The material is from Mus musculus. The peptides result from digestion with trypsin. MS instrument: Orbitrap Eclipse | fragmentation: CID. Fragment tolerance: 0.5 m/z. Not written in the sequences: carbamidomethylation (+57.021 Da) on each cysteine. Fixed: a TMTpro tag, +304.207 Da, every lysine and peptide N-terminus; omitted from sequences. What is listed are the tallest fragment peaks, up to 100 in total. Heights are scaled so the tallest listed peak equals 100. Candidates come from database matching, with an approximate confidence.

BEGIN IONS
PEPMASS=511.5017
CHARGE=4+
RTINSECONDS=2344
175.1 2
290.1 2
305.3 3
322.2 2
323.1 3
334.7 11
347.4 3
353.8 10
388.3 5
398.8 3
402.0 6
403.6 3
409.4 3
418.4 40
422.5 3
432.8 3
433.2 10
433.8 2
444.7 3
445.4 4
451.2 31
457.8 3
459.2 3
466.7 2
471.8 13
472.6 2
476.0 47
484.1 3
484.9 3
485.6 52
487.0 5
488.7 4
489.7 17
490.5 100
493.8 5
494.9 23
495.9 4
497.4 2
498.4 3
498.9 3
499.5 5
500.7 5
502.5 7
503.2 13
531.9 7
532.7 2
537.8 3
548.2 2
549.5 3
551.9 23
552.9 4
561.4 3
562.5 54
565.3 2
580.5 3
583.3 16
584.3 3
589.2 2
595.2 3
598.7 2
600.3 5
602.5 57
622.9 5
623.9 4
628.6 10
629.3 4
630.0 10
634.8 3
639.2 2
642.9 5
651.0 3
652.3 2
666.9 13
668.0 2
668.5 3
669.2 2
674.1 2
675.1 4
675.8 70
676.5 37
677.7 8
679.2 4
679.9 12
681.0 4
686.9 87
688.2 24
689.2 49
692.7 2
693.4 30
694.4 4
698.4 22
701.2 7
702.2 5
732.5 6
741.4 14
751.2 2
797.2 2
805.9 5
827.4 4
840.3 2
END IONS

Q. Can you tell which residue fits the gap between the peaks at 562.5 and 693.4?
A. The step is 130.9; methionine (M) has residue mass 131.0 and matches it.

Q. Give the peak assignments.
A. 668.5 = y3 +CGK, 334.7 = y3²⁺, 602.5 = y7²⁺, 675.8 = y8²⁺ +F, 741.4 = y9²⁺ +M, 494.9 = y9³⁺, 433.2 = b1 +Q, 562.5 = b2 +E, 693.4 = b3 +M, 688.2 = b8²⁺, 490.5 = y2-H2O, 666.9 = y8-H2O²⁺, 451.2 = y1 or y8³⁺, 694.4 = b3+i

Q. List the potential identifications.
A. QEMFTCHHCGK 99%